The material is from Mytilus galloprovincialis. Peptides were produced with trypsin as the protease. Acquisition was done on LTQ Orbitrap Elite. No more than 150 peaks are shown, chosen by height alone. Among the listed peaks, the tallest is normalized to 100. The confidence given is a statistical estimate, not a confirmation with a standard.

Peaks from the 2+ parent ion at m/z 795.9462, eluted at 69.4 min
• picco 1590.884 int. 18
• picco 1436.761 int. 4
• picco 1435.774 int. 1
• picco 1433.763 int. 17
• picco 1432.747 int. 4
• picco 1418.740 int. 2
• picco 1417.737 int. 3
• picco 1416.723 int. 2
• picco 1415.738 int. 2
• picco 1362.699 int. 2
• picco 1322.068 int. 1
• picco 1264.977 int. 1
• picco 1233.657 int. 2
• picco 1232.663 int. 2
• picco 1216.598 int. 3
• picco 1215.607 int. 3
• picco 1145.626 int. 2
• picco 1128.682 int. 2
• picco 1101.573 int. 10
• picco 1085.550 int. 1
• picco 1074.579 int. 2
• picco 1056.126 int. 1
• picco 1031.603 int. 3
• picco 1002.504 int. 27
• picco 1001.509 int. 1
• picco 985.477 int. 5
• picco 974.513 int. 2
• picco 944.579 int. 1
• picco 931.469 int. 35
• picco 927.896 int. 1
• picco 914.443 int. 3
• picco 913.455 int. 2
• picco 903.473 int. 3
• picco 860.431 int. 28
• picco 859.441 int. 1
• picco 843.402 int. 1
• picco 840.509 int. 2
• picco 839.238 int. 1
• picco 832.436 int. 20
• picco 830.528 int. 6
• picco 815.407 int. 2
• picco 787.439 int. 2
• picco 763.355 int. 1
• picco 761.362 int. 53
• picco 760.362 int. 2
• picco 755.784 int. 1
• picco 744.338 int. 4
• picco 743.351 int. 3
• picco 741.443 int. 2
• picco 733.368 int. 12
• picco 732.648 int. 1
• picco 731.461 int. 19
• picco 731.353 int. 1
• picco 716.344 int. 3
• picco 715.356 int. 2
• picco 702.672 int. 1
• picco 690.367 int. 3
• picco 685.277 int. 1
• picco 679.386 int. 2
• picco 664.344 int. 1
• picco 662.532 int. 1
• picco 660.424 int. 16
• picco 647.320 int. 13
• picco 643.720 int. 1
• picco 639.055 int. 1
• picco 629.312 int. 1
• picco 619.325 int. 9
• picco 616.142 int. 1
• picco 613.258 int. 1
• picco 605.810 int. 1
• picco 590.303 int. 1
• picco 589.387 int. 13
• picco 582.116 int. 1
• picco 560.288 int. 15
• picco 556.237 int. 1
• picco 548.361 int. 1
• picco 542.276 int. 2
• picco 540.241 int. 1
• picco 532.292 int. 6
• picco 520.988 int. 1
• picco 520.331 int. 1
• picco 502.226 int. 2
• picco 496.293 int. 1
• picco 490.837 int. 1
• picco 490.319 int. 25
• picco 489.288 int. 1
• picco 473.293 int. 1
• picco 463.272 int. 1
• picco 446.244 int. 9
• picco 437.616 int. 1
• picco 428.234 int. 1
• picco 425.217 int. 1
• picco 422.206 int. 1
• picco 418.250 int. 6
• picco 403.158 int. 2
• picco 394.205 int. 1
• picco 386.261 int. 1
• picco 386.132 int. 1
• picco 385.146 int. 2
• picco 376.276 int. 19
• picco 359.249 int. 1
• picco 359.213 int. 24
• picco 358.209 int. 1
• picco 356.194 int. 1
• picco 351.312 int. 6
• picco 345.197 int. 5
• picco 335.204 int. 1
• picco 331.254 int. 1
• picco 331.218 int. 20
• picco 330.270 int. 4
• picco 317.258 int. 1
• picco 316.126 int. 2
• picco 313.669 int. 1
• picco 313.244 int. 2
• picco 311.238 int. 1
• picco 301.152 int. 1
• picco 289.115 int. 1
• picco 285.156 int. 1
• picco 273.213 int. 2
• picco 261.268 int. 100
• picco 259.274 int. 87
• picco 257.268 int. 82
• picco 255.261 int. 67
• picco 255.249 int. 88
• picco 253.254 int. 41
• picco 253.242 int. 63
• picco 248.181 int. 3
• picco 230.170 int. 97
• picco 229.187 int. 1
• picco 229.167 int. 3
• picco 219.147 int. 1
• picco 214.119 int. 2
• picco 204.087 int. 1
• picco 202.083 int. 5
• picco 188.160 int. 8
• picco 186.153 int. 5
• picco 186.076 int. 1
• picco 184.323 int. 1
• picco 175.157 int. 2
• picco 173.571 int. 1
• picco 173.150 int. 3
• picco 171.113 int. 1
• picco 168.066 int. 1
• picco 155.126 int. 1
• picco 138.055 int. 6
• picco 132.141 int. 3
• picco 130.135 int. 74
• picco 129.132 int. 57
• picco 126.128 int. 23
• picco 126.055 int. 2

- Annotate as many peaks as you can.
  * 126.128 = reporter ion
* 129.132 = reporter ion
* 130.135 = reporter ion
* 230.170 = whole tag
* 285.156 = int NVA
* 289.115 = int SNS
* 301.152 = int SNV
* 316.126 = int NSN
* 331.218 = a1
* 356.194 = int NVAA
* 359.213 = b1
* 359.249 = y1-NH3
* 376.276 = y1
* 403.158 = int SNSN
* 418.250 = a2
* 428.234 = b2-H2O
* 446.244 = b2
* 473.293 = y2-NH3
* 490.319 = y2
* 532.292 = a3
* 542.276 = b3-H2O
* 560.288 = b3
* 589.387 = y3
* 619.325 = a4
* 629.312 = b4-H2O
* 647.320 = b4
* 660.424 = y4
* 731.461 = y5
* 733.368 = a5
* 743.351 = b5-H2O
* 744.338 = b5-NH3
* 761.362 = b5
* 787.439 = precursor-NH3++
* 830.528 = y6
* 832.436 = a6
* 843.402 = b6-NH3
* 860.431 = b6
* 903.473 = a7
* 913.455 = b7-H2O
* 914.443 = b7-NH3
* 931.469 = b7
* 944.579 = y7
* 974.513 = a8
* 985.477 = b8-NH3
* 1002.504 = b8
* 1031.603 = y8
* 1101.573 = b9
* 1215.607 = b10
* 1590.884 = precursor

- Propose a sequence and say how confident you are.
  (tmt)-ESNSNVAAVNK(tmt) [99%]

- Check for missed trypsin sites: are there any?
  None were missed.